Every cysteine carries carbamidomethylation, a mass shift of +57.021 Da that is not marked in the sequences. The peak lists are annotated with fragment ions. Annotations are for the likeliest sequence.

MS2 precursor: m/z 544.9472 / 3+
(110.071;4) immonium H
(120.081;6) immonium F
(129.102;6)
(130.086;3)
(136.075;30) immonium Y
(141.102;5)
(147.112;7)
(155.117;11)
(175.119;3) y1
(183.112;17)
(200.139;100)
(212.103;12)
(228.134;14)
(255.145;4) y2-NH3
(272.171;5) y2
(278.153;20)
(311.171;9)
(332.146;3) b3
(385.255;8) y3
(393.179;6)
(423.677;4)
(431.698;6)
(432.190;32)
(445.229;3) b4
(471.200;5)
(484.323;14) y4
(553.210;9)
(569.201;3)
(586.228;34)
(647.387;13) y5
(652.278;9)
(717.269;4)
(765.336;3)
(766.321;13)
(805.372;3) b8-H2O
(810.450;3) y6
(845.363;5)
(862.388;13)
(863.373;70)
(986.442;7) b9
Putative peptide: GHHIFSGSYYVIPR
Posterior probability: 0.99
Runners-up: none
Theoretical neutral mass: 1631.8209 Da
Error: -0.7 ppm
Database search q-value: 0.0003
Neutral mass: 1631.820 Da
Order not fixed by the main ion series: G1-H3, F5-S8

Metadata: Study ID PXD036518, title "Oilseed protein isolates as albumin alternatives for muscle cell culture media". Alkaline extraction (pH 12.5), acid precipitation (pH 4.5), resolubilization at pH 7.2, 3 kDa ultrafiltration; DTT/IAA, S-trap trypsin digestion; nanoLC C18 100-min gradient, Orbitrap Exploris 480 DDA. Conditions of this sample: organism: Brassica napus; material: rapeseed protein isolate; extract: alkaline extraction, acid precipitation, soluble at pH 7.2, ultrafiltration 3 kDa. Protease for the digest: trypsin. The mass spectrometer used was Orbitrap Exploris 480, with HCD as the fragmentation method.